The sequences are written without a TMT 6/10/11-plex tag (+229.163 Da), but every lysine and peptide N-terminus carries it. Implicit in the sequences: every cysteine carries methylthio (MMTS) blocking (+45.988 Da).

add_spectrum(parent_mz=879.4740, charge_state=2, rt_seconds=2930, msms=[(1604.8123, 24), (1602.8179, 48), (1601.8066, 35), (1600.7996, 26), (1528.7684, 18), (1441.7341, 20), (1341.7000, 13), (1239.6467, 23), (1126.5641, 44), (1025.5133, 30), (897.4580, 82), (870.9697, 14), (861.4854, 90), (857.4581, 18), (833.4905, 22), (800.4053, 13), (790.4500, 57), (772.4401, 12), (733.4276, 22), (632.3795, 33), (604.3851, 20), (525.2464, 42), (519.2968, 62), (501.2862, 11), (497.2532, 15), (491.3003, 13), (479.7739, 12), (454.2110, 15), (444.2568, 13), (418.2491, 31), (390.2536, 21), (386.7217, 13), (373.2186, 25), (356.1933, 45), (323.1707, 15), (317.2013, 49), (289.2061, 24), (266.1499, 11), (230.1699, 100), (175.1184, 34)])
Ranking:
1) STTLTGAPPAGMAPTR, probability 99%
Modifications: only the fixed ones
Error: -0.6 ppm
Backbone bonds with an ion: 11 of 15
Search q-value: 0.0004
Observed mass: 1756.933 Da
Interpreted peaks:
mz,ion
175.1184,y1
230.1699,whole tag
266.1499,int(APP)
289.2061,a1
317.2013,b1
323.1707,int(GAPP)
356.1933,y3-NH3
373.2186,y3
390.2536,a2
418.2491,b2
444.2568,y4
454.2110,int(PPAGM)
491.3003,a3
501.2862,b3-H2O
519.2968,b3
525.2464,int(PPAGMA)
604.3851,a4
632.3795,b4
733.4276,b5
772.4401,b6-H2O
790.4500,b6
800.4053,y8
833.4905,a7
861.4854,b7
897.4580,y9
1025.5133,y11
1126.5641,y12
1239.6467,y13
1441.7341,y15

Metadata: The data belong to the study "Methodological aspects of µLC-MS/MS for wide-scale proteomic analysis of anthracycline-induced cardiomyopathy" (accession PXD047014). The biological source of the sample is Oryctolagus cuniculus. The sample: strain: New Zealand White; material: left ventricular myocardium; tmt channels: daunorubicin-treated and saline control, 3 animals each. The sample was digested using trypsin. MS/MS on Q Exactive, fragmentation by HCD.